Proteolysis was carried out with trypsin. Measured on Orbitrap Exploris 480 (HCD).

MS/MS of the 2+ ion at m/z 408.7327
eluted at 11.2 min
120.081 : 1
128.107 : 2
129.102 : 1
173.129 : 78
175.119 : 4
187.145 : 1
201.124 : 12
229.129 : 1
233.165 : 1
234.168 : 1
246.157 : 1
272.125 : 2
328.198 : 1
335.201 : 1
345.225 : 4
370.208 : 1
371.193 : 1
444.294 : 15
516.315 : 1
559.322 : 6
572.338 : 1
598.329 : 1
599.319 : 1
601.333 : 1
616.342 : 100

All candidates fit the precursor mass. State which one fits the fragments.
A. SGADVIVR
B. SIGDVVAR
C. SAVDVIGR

B.

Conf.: high, 99%
Peak assignments: 175.119 -> y1, 246.157 -> y2, 345.225 -> y3, 444.294 -> y4, 559.322 -> y5, 616.342 -> y6, 201.124 -> b2, 229.129 -> y2-NH3, 328.198 -> y3-NH3, 598.329 -> y6-H2O, 599.319 -> y6-NH3, 173.129 -> a2, 272.125 -> int GDV, 371.193 -> int GDVV